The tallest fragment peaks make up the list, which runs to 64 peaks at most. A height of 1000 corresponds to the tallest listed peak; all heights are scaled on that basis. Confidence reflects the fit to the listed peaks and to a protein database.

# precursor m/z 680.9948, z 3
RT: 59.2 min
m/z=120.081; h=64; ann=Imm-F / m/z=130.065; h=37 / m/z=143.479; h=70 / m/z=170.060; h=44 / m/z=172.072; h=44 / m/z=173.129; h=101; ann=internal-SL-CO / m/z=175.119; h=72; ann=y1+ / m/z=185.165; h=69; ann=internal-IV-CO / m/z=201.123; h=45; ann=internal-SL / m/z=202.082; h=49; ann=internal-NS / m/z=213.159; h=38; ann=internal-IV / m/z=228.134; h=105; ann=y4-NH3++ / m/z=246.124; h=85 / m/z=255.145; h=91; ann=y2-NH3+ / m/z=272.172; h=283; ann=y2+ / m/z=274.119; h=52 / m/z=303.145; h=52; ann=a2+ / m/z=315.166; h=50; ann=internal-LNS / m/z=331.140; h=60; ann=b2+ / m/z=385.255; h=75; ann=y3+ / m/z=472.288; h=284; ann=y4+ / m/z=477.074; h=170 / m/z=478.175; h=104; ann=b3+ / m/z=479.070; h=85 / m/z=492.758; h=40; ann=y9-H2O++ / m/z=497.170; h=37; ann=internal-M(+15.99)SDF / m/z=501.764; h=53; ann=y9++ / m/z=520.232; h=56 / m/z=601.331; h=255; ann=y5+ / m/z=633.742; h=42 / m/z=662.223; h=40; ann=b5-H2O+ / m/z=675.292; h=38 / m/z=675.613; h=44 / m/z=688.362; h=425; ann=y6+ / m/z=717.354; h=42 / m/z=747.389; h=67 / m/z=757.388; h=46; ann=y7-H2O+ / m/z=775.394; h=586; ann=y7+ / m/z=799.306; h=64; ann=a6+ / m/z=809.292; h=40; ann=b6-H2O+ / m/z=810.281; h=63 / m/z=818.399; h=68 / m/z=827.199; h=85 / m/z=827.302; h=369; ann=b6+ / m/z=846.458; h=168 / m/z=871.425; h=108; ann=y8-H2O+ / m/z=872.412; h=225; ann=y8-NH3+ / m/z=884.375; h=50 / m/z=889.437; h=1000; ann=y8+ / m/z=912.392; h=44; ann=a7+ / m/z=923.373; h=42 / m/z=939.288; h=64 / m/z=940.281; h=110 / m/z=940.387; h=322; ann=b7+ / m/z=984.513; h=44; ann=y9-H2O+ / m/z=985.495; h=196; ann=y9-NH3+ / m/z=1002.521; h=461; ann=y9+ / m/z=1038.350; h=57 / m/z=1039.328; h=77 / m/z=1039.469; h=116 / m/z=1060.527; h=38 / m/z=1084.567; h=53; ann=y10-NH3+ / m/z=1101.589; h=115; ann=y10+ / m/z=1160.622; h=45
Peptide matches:
* (+57.02)-SWM(+15.99)SDFIVLNSSESLPR 0.55
Observed mass: 2039.963 Da

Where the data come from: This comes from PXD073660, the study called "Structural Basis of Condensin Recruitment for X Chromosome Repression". Material from Caenorhabditis elegans was analysed. The proteins underwent trypsin digestion. Measured on Orbitrap Ascend.